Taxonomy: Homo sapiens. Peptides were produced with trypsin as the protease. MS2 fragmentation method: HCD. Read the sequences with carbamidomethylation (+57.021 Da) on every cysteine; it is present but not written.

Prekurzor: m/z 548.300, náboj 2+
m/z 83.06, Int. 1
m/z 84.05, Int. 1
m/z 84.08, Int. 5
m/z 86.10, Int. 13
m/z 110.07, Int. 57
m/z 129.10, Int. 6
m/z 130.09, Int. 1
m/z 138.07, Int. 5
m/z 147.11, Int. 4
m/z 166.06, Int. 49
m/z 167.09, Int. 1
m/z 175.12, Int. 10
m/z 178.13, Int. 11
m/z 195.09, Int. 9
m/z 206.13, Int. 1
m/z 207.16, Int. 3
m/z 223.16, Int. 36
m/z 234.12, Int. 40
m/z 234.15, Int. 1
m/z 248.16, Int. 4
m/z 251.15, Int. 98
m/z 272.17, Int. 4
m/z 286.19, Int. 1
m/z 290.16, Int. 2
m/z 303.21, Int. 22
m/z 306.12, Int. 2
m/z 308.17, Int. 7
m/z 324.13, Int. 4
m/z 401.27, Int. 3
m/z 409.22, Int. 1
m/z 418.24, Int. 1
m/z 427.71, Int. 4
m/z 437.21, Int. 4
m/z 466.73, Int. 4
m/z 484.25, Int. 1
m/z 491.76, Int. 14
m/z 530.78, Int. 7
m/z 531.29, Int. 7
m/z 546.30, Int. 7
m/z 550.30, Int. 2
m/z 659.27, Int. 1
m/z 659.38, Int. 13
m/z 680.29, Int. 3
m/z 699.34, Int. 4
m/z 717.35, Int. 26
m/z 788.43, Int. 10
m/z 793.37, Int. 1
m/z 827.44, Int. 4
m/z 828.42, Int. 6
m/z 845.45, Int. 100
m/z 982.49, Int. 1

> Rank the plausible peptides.
LHGELQDRK (99%)

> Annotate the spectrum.
84.05: immonium E-18; 84.08: immonium K-17; 86.10: immonium L/I; 110.07: immonium H; 129.10: y1-18; 130.09: y1-17; 147.11: y1; 167.09: internal-HG-28; 195.09: internal-HG; 223.16: a2; 251.15: b2; 286.19: y2-17; 290.16: b3-18; 303.21: y2; 306.12: internal-HGE-18; 308.17: b3; 324.13: internal-HGE; 409.22: a4; 418.24: y3; 437.21: b4; 466.73: b8-17^2; 491.76: y8^2; 546.30: y4; 550.30: b5; 659.38: y5; 788.43: y6; 827.44: y7-18; 828.42: y7-17; 845.45: y7

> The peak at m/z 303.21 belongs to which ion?
At m/z 303.21: y2, corresponding to the last 2 residues (RK), charge 1+.

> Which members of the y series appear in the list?
y1, y2, y3, y4, y5, y6, y7 and y8.

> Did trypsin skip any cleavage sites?
1 in total, after R8.

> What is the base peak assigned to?
Peak m/z 845.45 -> y7: the last 7 residues (GELQDRK), charge 1+.